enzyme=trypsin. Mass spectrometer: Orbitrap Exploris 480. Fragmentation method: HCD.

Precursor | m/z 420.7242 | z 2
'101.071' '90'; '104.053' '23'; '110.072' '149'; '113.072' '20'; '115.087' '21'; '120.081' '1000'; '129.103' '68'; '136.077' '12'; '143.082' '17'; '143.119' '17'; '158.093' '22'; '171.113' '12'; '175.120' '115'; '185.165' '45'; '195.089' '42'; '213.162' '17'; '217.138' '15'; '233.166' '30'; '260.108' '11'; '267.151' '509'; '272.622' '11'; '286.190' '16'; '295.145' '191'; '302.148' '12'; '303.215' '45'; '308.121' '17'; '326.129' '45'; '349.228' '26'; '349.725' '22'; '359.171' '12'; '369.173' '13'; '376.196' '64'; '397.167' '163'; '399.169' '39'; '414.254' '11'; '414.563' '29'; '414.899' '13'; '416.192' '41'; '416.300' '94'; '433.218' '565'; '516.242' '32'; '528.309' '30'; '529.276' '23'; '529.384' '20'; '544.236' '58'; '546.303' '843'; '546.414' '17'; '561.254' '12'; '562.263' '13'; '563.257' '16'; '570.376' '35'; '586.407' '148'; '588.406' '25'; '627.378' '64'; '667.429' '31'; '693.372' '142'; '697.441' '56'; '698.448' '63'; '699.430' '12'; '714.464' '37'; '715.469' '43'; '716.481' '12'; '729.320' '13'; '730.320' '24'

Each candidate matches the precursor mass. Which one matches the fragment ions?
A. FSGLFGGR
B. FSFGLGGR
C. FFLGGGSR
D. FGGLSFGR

C fits best. Matching the b and y ions to the spectrum gives 2 for A, 2 for B, 6 for C and 2 for D.

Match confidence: confident, 99%
Peaks accounted for:
120.081 → imm. F
143.119 → int LG-CO
158.093 → y1-NH3
171.113 → int LG
175.120 → y1
267.151 → a2
295.145 → b2
302.148 → y3-NH3
359.171 → y4-NH3
376.196 → y4
416.192 → y5-NH3
433.218 → y5
529.276 → y6-NH3
546.303 → y6
693.372 → y7